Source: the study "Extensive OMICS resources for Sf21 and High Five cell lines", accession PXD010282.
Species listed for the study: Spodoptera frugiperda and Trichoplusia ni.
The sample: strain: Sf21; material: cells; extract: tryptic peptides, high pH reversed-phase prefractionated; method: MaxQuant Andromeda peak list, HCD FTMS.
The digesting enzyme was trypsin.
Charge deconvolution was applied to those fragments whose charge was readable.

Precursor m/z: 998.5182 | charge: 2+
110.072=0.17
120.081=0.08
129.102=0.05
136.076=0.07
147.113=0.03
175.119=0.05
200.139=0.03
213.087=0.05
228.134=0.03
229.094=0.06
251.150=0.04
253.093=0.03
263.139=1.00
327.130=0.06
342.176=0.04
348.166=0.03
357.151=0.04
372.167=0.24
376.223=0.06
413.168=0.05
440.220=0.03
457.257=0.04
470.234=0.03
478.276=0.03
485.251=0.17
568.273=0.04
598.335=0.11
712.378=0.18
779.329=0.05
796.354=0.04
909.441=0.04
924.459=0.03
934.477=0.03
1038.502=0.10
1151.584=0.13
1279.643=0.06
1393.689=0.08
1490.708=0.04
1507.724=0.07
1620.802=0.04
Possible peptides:
  YAHIINPDNLQNNIIPF	99%
Elemental formula: C92H138N24O26 | Share of listed intensity explained: 88% | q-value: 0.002 | Neutral mass: 1995.022 Da | Termini: one end was not made by the enzyme
Annotated peaks: H immonium at 110.072 | F immonium at 120.081 | Y immonium at 136.076 | internal IN-CO at 200.139 | internal PD at 213.087 | internal IN at 228.134 | internal NN at 229.094 | internal HI at 251.150 | y2 at 263.139 | internal NPD at 327.130 | internal NNI at 342.176 | internal QNN at 357.151 | b3 at 372.167 | y3 at 376.223 | a4 at 457.257 | internal NLQN at 470.234 | internal HIIN at 478.276 | b4 at 485.251 | internal PDNLQ at 568.273 | b5 at 598.335 | b6 at 712.378 | b8 at 924.459 | b9 at 1038.502 | b10 at 1151.584 | b11 at 1279.643 | b12 at 1393.689 | b13-NH3 at 1490.708 | b13 at 1507.724 | b14 at 1620.802